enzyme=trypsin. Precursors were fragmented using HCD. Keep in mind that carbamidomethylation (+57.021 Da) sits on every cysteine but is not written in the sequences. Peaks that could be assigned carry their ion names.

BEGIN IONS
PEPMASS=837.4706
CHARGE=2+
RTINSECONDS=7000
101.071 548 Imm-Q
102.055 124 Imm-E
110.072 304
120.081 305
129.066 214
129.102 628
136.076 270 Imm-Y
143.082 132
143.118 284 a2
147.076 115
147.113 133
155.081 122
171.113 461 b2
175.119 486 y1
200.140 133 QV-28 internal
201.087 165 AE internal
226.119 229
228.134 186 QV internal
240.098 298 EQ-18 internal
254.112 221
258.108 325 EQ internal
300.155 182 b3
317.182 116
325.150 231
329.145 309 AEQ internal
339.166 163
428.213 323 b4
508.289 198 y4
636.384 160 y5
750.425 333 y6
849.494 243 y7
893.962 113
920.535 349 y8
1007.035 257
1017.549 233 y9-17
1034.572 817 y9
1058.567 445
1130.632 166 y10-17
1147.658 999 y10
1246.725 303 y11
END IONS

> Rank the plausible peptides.
1. VAEQVLNAVNKGLYR [0.99]

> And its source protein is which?
Retinoid-inducible serine carboxypeptidase (SCPEP1, Q9HB40), residues 233 to 247.

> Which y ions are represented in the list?
y1, y4, y5, y6, y7, y8, y9, y10 and y11.

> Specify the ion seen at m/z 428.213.
m/z 428.213, ion b4, the first 4 residues (VAEQ), charge 1+.